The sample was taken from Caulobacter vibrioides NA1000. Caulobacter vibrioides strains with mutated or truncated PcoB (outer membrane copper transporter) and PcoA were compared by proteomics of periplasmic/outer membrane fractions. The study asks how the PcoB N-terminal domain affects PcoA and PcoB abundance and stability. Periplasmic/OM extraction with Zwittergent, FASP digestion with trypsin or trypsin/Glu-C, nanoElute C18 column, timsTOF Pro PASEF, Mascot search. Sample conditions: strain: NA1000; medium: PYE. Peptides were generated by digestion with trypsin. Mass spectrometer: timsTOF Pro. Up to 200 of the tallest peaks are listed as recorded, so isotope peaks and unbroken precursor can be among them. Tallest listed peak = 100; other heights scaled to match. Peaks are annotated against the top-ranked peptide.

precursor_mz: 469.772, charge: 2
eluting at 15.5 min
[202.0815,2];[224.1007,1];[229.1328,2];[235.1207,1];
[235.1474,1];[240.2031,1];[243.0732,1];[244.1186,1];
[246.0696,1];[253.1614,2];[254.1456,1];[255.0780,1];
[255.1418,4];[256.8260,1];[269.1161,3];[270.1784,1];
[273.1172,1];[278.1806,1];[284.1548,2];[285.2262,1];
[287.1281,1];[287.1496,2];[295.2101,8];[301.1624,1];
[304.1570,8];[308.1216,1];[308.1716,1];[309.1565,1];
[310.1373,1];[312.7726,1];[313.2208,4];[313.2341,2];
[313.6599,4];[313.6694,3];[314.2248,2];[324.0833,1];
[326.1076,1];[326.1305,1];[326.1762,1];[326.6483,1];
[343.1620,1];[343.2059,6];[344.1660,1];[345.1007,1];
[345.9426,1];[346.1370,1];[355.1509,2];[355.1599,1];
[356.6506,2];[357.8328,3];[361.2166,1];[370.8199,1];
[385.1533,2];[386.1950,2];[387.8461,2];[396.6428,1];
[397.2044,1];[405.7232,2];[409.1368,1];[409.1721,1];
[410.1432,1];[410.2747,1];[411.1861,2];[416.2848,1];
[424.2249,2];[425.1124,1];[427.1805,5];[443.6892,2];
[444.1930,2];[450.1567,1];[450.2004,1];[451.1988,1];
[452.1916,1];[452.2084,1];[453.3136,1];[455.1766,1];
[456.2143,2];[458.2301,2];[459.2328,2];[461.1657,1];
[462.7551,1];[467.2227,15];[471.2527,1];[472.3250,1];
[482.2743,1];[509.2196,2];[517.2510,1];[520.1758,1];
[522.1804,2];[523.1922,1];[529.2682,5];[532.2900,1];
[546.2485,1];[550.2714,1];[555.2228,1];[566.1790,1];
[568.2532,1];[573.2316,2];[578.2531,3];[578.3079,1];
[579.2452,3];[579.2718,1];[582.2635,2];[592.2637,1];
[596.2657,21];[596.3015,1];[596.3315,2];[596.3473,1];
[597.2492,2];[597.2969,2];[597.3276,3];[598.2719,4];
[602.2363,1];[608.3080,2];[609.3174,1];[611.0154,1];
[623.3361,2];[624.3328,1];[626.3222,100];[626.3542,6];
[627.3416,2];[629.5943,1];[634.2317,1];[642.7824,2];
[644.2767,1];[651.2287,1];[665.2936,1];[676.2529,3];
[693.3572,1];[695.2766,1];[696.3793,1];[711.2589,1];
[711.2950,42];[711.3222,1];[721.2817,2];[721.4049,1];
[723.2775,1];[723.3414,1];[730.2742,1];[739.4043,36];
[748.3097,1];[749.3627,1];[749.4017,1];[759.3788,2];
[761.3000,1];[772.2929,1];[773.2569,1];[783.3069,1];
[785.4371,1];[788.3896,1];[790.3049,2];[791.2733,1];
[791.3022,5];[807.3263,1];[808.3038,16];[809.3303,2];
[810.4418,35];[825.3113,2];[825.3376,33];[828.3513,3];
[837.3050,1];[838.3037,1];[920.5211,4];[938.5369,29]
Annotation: 255.14 (y2-NH3), 285.23 (a3), 295.21 (b3-H2O), 313.22 (b3), 313.66 (y6^2+), 326.18 (y3-NH3), 343.21 (y3), 355.16 (internal PADA), 397.20 (internal LPAD), 405.72 (y8^2+), 410.27 (b4), 452.21 (internal PADAP), 458.23 (y4), 529.27 (y5), 596.33 (b6), 608.31 (y6-H2O), 626.32 (y6), 739.40 (y7), 810.44 (y8), 938.54 (prec)
Assignment: KALPADAPR
Reliability: 99%
Chemical formula: C41H71N13O12 | Calculated mass: 937.5345 Da | Intensity explained: 42% | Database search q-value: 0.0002 | Source protein: Large ribosomal subunit protein uL3 (rplC, Q9A8V3) | Position in protein: 215-223